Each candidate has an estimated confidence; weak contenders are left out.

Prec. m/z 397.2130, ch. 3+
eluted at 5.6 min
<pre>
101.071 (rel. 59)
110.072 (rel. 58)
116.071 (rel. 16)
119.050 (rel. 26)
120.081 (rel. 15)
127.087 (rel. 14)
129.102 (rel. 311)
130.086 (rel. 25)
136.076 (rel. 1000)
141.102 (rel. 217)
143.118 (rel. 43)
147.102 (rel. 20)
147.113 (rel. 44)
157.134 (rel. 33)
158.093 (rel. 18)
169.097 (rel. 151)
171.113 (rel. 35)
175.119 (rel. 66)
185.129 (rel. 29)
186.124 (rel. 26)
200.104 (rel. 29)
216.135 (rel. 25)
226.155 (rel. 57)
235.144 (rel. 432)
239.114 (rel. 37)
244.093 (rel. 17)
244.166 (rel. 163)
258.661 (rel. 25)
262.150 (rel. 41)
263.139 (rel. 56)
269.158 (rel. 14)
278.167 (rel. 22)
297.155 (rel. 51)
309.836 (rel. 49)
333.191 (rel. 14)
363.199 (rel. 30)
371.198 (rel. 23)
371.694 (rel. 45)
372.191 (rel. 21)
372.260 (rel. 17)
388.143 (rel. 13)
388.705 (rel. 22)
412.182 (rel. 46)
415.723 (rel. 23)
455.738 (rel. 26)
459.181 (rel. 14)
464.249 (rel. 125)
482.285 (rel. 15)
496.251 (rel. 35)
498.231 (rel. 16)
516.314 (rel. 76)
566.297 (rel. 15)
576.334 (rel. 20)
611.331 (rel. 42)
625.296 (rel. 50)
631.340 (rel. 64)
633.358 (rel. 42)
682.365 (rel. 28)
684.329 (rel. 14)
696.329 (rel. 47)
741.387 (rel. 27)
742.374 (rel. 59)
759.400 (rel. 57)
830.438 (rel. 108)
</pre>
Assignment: VYPAQDGSKPK
Est. probability: 0.99
Mods: none
Calculated mass: 1188.6139 Da
Backbone bonds with an ion: 8 of 10
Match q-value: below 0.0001
Protein: ABC transporter domain-containing protein (CHLRE_14g618400v5, A0A2K3CXR7)
Location: 721-731
Measured neutral mass: 1188.617 Da
Order taken from the database: V1-Y2, G7-S8
Fragment annotation:
- Imm-Q, 101.071
- y(1)-H2O, 129.102
- y(1)-NH3, 130.086
- Imm-Y, 136.076
- PA-CO internal, 141.102
- y(1), 147.113
- PA internal, 169.097
- AQ internal, 200.104
- SK internal, 216.135
- y(2)-H2O, 226.155
- a(2), 235.144
- QD internal, 244.093
- y(2), 244.166
- y(5)(2+), 258.661
- b(2), 263.139
- PAQ internal, 297.155
- y(9)(3+), 309.836
- y(7)-H2O(2+), 371.198
- y(7)-NH3(2+), 371.694
- y(3), 372.260
- QDGS internal, 388.143
- PAQD internal, 412.182
- y(8)(2+), 415.723
- y(9)-NH3(2+), 455.738
- y(9)(2+), 464.249
- y(5), 516.314
- y(6), 631.340
- y(7)-H2O, 741.387
- y(7)-NH3, 742.374
- y(7), 759.400
- y(8), 830.438

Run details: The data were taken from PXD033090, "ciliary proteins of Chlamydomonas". The specimen is from Chlamydomonas reinhardtii. Experimental condition: strain: 21gr (CC-1690, mt+); genotype: wild type; material: cilia. The peptides result from digestion with trypsin. The peptide ions were fragmented by HCD; the mass spectrometer was Q Exactive HF.